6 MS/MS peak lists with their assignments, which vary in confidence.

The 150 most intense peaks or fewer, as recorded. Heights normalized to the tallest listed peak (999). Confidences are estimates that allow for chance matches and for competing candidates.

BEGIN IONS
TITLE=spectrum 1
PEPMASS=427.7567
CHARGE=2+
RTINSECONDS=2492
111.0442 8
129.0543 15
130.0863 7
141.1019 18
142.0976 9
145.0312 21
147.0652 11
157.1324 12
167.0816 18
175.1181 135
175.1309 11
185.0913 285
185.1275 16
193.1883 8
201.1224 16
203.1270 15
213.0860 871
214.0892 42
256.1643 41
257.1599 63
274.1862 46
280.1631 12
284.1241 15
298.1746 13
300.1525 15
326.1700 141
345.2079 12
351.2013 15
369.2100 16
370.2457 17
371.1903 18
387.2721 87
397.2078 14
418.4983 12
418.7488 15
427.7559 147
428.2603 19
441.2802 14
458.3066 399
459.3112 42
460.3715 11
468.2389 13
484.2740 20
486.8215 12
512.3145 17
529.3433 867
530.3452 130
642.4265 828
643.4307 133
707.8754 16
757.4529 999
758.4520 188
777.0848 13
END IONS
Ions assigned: 157.1324 = IA-CO internal, 175.1181 = y1, 185.0913 = a2, 185.1275 = IA internal, 213.0860 = b2, 214.0892 = b2 iso1, 256.1643 = IAA internal, 257.1599 = y2-NH3, 274.1862 = y2, 298.1746 = a3, 300.1525 = DIA internal, 326.1700 = b3, 369.2100 = a4, 370.2457 = y3-NH3, 371.1903 = DIAA internal, 387.2721 = y3, 397.2078 = b4, 418.7488 = precursor-H2O²⁺, 427.7559 = precursor²⁺, 428.2603 = precursor²⁺ iso1, 441.2802 = y4-NH3, 458.3066 = y4, 459.3112 = y4 iso1, 468.2389 = b5, 512.3145 = y5-NH3, 529.3433 = y5, 530.3452 = y5 iso1, 642.4265 = y6, 643.4307 = y6 iso1, 757.4529 = y7, 758.4520 = y7 iso1
Shortlist:
1. PDIAALVR: 0.99
Formula: C38H67N11O11
Measured neutral mass: 853.499 Da
Order not fixed by the main ion series: none

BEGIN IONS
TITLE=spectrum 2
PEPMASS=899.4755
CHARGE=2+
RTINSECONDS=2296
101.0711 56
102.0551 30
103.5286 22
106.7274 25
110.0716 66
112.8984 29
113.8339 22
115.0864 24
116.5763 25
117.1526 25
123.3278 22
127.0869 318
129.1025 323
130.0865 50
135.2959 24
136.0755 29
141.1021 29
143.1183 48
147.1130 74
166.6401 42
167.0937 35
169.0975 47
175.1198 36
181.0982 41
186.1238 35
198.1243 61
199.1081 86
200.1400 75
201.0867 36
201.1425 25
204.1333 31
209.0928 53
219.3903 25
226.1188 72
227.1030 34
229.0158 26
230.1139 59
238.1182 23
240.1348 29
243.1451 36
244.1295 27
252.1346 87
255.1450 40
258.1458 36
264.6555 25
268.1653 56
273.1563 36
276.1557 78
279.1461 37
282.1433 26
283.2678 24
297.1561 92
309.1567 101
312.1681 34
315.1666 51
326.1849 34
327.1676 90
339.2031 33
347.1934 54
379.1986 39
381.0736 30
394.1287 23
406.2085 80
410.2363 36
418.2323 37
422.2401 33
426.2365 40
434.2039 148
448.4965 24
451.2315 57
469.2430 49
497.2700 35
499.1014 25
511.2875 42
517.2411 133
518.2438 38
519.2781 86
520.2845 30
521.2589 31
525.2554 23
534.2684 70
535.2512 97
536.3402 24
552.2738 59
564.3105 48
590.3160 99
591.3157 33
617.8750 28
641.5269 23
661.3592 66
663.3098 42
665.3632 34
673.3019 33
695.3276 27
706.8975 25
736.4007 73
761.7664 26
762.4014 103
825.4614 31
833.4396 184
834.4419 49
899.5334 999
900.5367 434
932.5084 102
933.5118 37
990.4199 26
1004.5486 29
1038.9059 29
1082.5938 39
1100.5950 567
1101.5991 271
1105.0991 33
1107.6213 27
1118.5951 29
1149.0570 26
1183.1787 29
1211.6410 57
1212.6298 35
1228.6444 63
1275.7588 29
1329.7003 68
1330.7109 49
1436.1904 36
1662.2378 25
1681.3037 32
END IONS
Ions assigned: 101.0711 = Imm-Q, 102.0551 = Imm-E, 129.1025 = y1-H2O, 130.0865 = y1-NH3, 147.1130 = y1, 226.1188 = ATA-H2O internal, 244.1295 = ATA internal, 258.1458 = y2-H2O, 268.1653 = PAV internal, 276.1557 = y2, 297.1561 = QPA internal, 309.1567 = TQP-H2O internal, 315.1666 = ATAA internal, 327.1676 = TQP internal, 339.2031 = PAVA internal, 347.1934 = y3, 418.2323 = y4, 451.2315 = b4-H2O, 469.2430 = b4, 511.2875 = PAVATA internal, 519.2781 = y5, 520.2845 = y5 iso1, 552.2738 = b5-H2O, 590.3160 = y6, 591.3157 = y6 iso1, 661.3592 = y7, 665.3632 = y14²⁺, 762.4014 = y8, 833.4396 = y9, 834.4419 = y9 iso1, 932.5084 = y10, 933.5118 = y10 iso1, 1082.5938 = y12-H2O, 1100.5950 = y12, 1101.5991 = y12 iso1, 1211.6410 = y13-NH3, 1228.6444 = y13, 1329.7003 = y14, 1330.7109 = y14 iso1
Shortlist:
1. (+43.01)-EPAKTQPAVATAATAAEK: 0.75
2. EPAK(+43.01)TQPAVATAATAAEK: 0.20
Too few site-determining ions to place the modification firmly.
Measured neutral mass: 1796.936 Da

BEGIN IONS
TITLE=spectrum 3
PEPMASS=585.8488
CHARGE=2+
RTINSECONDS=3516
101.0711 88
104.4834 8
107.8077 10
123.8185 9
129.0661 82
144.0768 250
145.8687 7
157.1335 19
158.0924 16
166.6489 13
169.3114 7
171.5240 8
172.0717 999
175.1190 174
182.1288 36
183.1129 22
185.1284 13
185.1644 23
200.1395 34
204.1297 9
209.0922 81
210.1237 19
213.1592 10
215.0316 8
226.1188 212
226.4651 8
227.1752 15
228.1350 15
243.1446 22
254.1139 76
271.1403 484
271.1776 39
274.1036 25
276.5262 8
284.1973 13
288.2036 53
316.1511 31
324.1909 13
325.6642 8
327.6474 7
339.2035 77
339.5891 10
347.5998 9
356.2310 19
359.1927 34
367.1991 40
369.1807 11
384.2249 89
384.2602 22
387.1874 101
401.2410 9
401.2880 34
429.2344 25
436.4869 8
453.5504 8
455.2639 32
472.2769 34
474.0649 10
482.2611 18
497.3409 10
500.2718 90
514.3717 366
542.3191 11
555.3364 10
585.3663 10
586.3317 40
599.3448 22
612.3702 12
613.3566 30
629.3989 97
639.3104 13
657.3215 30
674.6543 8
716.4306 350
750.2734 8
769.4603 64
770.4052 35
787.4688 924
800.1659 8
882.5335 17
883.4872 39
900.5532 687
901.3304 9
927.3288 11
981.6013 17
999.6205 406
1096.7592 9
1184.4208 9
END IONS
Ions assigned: 101.0711 = Imm-Q, 144.0768 = a1, 157.1335 = IA-CO internal, 158.0924 = y1-NH3, 172.0717 = b1, 175.1190 = y1, 185.1284 = IA internal, 185.1644 = VI-CO internal, 213.1592 = VI internal, 227.1752 = LI internal, 243.1446 = a2, 254.1139 = b2-NH3, 271.1403 = b2, 271.1776 = y2-NH3, 274.1036 = ASD internal, 284.1973 = VIA internal, 288.2036 = y2, 316.1511 = SDL internal, 356.2310 = a3, 367.1991 = b3-NH3, 384.2249 = b3, 384.2602 = y3-NH3, 387.1874 = IASD internal, 401.2880 = y3, 429.2344 = SDLI internal, 455.2639 = b4, 497.3409 = y4-NH3, 514.3717 = y4, 612.3702 = y5-NH3, 629.3989 = y5, 639.3104 = b6-H2O, 657.3215 = b6, 716.4306 = y6, 769.4603 = y7-H2O, 770.4052 = b7, 787.4688 = y7, 882.5335 = y8-H2O, 883.4872 = b8, 900.5532 = y8, 981.6013 = y9-H2O, 999.6205 = y9
Shortlist:
1. (+43.01)-QVIASDLIIR: 0.99
Formula: C51H91N15O16
Measured neutral mass: 1169.683 Da
Order not fixed by the main ion series: none

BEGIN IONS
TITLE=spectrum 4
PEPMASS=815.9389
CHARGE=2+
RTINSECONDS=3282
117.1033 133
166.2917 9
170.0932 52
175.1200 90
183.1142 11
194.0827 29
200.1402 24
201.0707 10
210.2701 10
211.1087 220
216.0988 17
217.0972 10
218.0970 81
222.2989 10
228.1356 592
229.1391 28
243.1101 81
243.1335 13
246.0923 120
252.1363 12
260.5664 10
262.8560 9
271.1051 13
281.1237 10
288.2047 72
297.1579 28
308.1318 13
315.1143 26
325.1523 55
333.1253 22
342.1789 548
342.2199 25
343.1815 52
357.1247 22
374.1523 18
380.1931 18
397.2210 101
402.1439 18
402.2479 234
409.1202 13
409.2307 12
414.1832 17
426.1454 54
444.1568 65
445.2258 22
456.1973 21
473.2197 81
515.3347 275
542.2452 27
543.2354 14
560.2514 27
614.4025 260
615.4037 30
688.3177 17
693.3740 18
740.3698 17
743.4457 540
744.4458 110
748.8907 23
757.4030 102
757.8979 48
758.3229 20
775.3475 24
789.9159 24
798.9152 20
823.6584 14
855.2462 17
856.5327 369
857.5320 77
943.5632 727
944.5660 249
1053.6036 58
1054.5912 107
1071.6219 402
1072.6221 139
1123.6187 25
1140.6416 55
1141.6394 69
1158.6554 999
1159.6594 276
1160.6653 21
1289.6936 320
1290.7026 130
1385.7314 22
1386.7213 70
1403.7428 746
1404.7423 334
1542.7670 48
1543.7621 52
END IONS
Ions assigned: 175.1200 = y1, 200.1402 = a2, 211.1087 = b2-NH3, 216.0988 = SQ internal, 218.0970 = NM-CO internal, 228.1356 = b2, 229.1391 = b2 iso1, 243.1101 = QN internal, 243.1335 = IE internal, 246.0923 = NM internal, 288.2047 = y2, 315.1143 = NMS-H2O internal, 325.1523 = b3-NH3, 333.1253 = NMS internal, 342.1789 = b3, 343.1815 = b3 iso1, 374.1523 = QNM internal, 402.2479 = y3, 445.2258 = a4, 456.1973 = b4-NH3, 473.2197 = b4, 515.3347 = y4, 542.2452 = b5-H2O, 560.2514 = b5, 614.4025 = y5, 615.4037 = y5 iso1, 688.3177 = b6, 693.3740 = y12-H2O²⁺, 743.4457 = y6, 744.4458 = y6 iso1, 757.4030 = y13-H2O²⁺, 757.8979 = y13-H2O²⁺ iso1, 758.3229 = b7-NH3, 775.3475 = b7, 856.5327 = y7, 857.5320 = y7 iso1, 943.5632 = y8, 944.5660 = y8 iso1, 1053.6036 = y9-H2O, 1054.5912 = y9-NH3, 1071.6219 = y9, 1072.6221 = y9 iso1, 1140.6416 = y10-H2O, 1141.6394 = y10-H2O iso1, 1158.6554 = y10, 1159.6594 = y10 iso1, 1160.6653 = y10 iso2, 1289.6936 = y11, 1290.7026 = y11 iso1, 1385.7314 = y12-H2O, 1386.7213 = y12-NH3, 1403.7428 = y12, 1404.7423 = y12 iso1
Shortlist:
1. VQNMSQSIEVLNLR: 0.99
Formula: C68H119N21O23S
Measured neutral mass: 1629.863 Da
Order not fixed by the main ion series: V1-Q2

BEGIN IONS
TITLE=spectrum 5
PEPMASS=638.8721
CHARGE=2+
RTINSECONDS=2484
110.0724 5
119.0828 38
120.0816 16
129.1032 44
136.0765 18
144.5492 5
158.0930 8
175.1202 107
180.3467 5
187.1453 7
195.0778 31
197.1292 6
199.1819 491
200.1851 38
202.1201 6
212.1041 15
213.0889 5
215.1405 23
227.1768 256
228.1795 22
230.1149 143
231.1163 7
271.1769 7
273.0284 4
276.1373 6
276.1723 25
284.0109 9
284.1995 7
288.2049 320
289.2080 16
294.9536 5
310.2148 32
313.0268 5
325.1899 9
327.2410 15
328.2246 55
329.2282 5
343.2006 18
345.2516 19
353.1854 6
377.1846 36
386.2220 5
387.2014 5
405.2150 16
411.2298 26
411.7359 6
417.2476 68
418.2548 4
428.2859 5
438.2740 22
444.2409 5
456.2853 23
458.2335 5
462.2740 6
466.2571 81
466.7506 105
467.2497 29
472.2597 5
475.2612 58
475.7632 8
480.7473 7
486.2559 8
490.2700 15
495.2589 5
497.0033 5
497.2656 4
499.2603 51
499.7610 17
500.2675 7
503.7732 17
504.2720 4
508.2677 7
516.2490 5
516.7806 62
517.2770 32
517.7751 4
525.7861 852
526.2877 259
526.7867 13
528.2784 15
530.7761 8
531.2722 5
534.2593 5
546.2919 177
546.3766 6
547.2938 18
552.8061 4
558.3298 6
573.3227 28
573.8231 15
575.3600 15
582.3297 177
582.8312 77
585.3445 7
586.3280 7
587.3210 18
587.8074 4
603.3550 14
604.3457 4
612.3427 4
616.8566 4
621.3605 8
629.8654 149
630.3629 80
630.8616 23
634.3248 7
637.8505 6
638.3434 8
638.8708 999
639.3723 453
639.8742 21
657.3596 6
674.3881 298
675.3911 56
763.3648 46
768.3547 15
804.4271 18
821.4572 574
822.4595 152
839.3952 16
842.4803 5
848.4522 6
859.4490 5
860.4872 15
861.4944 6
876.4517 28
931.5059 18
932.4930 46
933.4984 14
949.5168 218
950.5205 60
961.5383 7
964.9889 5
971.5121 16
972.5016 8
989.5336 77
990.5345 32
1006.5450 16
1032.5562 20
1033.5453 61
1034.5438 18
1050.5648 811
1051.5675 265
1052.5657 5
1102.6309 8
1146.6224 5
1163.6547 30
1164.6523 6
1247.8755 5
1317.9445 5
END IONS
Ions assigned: 120.0816 = Imm-F, 158.0930 = y1-NH3, 175.1202 = y1, 187.1453 = IT-CO internal, 197.1292 = IT-H2O internal, 199.1819 = a2, 200.1851 = a2 iso1, 202.1201 = TQ-CO internal, 212.1041 = TQ-H2O internal, 215.1405 = IT internal, 227.1768 = b2, 228.1795 = b2 iso1, 230.1149 = TQ internal, 231.1163 = TQ internal iso1, 271.1769 = y2-NH3, 276.1373 = QF internal, 276.1723 = FK internal, 288.2049 = y2, 289.2080 = y2 iso1, 310.2148 = b3-H2O, 325.1899 = ITQ-H2O internal, 328.2246 = b3, 329.2282 = b3 iso1, 343.2006 = ITQ internal, 377.1846 = TQF internal, 405.2150 = FKE internal, 411.2298 = y6²⁺, 417.2476 = y3, 418.2548 = y3 iso1, 438.2740 = b4-H2O, 456.2853 = b4, 466.2571 = y7-H2O²⁺, 466.7506 = y7-NH3²⁺, 467.2497 = y7-NH3²⁺ iso1, 475.2612 = y7²⁺, 475.7632 = y7²⁺ iso1, 490.2700 = ITQF internal, 516.7806 = y8-H2O²⁺, 525.7861 = y8²⁺, 526.2877 = y8²⁺ iso1, 526.7867 = y8²⁺ iso2, 528.2784 = y4-H2O, 534.2593 = FKEE internal, 546.2919 = y4, 547.2938 = y4 iso1, 573.3227 = y9-H2O²⁺, 573.8231 = y9-H2O²⁺ iso1, 575.3600 = a5, 582.3297 = y9²⁺, 582.8312 = y9²⁺ iso1, 585.3445 = b5-H2O, 586.3280 = b5-NH3, 603.3550 = b5, 629.8654 = precursor-H2O²⁺, 630.3629 = precursor-H2O²⁺ iso1, 630.8616 = precursor-H2O²⁺ iso2, 638.8708 = precursor²⁺, 639.3723 = precursor²⁺ iso1, 639.8742 = precursor²⁺ iso2, 657.3596 = y5-NH3, 674.3881 = y5, 675.3911 = y5 iso1, 804.4271 = y6-NH3, 821.4572 = y6, 822.4595 = y6 iso1, 842.4803 = b7-H2O, 860.4872 = b7, 861.4944 = b7 iso1, 931.5059 = y7-H2O, 932.4930 = y7-NH3, 933.4984 = y7-NH3 iso1, 949.5168 = y7, 950.5205 = y7 iso1, 961.5383 = a8, 972.5016 = b8-NH3, 989.5336 = b8, 990.5345 = b8 iso1, 1032.5562 = y8-H2O, 1033.5453 = y8-NH3, 1034.5438 = y8-NH3 iso1, 1050.5648 = y8, 1051.5675 = y8 iso1, 1052.5657 = y8 iso2, 1102.6309 = b9, 1146.6224 = y9-NH3, 1163.6547 = y9, 1164.6523 = y9 iso1
Shortlist:
1. LITQFKEEIR: 0.99
Formula: C58H97N15O17
Measured neutral mass: 1275.730 Da
Order not fixed by the main ion series: none

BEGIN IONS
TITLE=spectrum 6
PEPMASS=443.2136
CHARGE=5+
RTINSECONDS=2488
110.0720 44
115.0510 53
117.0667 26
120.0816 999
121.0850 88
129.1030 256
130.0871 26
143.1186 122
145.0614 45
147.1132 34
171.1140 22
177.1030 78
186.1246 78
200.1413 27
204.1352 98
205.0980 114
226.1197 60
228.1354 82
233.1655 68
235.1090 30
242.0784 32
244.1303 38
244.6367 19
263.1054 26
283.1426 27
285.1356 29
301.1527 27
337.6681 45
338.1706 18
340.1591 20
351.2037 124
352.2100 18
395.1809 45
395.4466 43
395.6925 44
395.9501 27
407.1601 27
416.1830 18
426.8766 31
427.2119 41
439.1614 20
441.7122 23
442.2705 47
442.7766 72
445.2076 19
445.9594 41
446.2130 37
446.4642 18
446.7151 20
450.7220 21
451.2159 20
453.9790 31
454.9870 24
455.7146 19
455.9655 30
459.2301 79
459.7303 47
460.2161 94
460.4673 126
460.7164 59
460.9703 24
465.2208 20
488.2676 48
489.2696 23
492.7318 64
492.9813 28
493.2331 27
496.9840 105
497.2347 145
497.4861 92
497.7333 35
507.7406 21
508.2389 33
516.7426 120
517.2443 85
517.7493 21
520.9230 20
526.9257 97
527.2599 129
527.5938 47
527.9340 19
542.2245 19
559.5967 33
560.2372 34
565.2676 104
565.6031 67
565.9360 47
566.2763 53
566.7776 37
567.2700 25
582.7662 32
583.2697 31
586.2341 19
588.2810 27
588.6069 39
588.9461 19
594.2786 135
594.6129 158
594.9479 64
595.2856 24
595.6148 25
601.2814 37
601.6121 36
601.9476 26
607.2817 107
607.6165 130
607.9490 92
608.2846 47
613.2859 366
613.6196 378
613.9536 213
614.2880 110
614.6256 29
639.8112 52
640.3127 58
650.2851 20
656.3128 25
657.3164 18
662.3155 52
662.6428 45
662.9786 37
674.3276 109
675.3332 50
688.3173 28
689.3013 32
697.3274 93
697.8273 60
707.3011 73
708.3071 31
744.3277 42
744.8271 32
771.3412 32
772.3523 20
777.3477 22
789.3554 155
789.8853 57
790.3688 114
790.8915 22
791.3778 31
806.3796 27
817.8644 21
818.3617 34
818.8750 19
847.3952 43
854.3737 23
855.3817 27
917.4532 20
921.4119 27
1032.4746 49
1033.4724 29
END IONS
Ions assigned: 110.0720 = Imm-H, 115.0510 = b2, 117.0667 = GS-CO internal, 120.0816 = Imm-F, 121.0850 = Imm-F iso1, 129.1030 = y1-H2O, 130.0871 = y1-NH3, 143.1186 = GI-CO internal, 145.0614 = GS internal, 147.1132 = y1, 171.1140 = GI internal, 177.1030 = FG-CO internal, 186.1246 = y2-H2O, 200.1413 = a3, 204.1352 = y2, 205.0980 = FG internal, 228.1354 = b3, 235.1090 = DF-CO internal, 244.1303 = KD internal, 244.6367 = y4²⁺, 263.1054 = DF internal, 285.1356 = HF internal, 301.1527 = DGK internal, 337.6681 = y6²⁺, 338.1706 = y6²⁺ iso1, 351.2037 = y3, 352.2100 = y3 iso1, 395.1809 = y7²⁺, 407.1601 = FGSD internal, 426.8766 = y11³⁺, 427.2119 = y11³⁺ iso1, 439.1614 = DGEH internal, 459.2301 = y8²⁺, 459.7303 = y8²⁺ iso1, 465.2208 = y12³⁺, 488.2676 = y4, 489.2696 = y4 iso1, 507.7406 = y9-H2O²⁺, 516.7426 = y9²⁺, 517.2443 = y9²⁺ iso1, 517.7493 = y9²⁺ iso2, 526.9257 = y14³⁺, 527.2599 = y14³⁺ iso1, 527.5938 = y14³⁺ iso2, 565.2676 = y15³⁺, 565.6031 = y15³⁺ iso1, 565.9360 = y15³⁺ iso2, 594.2786 = y16³⁺, 594.6129 = y16³⁺ iso1, 594.9479 = y16³⁺ iso2, 595.2856 = y16³⁺ iso3, 613.2859 = y17³⁺, 613.6196 = y17³⁺ iso1, 613.9536 = y17³⁺ iso2, 614.2880 = y17³⁺ iso3, 639.8112 = y11²⁺, 640.3127 = y11²⁺ iso1, 656.3128 = y6-H2O, 657.3164 = y6-H2O iso1, 662.3155 = y18³⁺, 674.3276 = y6, 675.3332 = y6 iso1, 688.3173 = y12-H2O²⁺, 697.3274 = y12²⁺, 697.8273 = y12²⁺ iso1, 771.3412 = y7-H2O, 789.3554 = y7, 789.8853 = y14²⁺, 847.3952 = y15²⁺, 854.3737 = b17-NH3²⁺, 917.4532 = y8, 1032.4746 = y9, 1033.4724 = y9 iso1
Shortlist:
1. GGIFGSDGKDFVDKDGEHFGK: 0.99
Formula: C98H142N26O33
Measured neutral mass: 2211.032 Da
Order not fixed by the main ion series: G8-K9, F11-V12, G16-E17

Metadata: The analysed material came from Homo sapiens. Enzymatic digestion was performed using trypsin. Fragmentation = HCD.